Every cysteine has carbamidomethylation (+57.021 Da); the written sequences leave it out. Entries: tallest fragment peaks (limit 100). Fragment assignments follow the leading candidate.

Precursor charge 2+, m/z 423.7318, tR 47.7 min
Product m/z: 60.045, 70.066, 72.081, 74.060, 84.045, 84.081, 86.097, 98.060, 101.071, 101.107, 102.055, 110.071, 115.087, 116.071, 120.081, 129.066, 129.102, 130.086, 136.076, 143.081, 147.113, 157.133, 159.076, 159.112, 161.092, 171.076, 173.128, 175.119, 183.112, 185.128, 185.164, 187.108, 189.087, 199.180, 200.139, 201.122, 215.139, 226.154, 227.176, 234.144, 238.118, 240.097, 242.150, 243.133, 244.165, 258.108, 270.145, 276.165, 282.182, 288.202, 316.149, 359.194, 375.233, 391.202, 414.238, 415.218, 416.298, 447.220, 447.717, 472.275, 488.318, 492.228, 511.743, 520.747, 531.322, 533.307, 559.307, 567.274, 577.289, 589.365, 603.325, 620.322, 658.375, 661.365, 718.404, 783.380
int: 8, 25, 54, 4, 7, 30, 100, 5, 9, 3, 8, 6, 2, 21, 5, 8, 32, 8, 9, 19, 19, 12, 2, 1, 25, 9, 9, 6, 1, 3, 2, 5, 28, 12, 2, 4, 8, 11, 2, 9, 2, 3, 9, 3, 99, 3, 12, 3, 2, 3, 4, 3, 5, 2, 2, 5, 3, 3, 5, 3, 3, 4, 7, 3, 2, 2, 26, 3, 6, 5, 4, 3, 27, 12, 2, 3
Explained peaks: {"y1": 147.113, "y2": 244.165, "y3": 359.194, "y4": 472.275, "y5": 559.307, "y6": 658.375, "b2": 189.087, "y1-H2O": 129.102, "y1-NH3": 130.086, "y2-H2O": 226.154, "b2-H2O": 171.076, "b3-H2O": 270.145, "a1": 60.045, "a2": 161.092, "precursor-NH3²⁺": 415.218, "VS-CO internal": 159.112, "TV-CO internal": 173.128, "TV-H2O internal": 183.112, "VS internal": 187.108, "TV internal": 201.122, "SLD internal": 316.149, "imm(P)": 70.066, "imm(V)": 72.081, "imm(T)": 74.060, "imm(K-NH3)": 84.081, "imm(L/I)": 86.097, "imm(K)": 101.107}
Peptide: STVSLDPK
Confidence: high
Calculated monoisotopic mass: 845.4494 Da
Matched intensity: 68%
Bonds covered: 6 of 7
Species: Homo sapiens
Residues the ladder does not order: S1-T2

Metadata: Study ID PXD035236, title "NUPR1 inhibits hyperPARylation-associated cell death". Organism(s): Homo sapiens. The sample: strain: MiaPaCa-2; material: cell lysate immunoprecipitate; genotype: Flag-NUPR1 overexpression; treatment: glucose starvation; time: 24 h; extract: anti-Flag immunoprecipitation. Protease: trypsin. Instrument: Q Exactive Plus, HCD.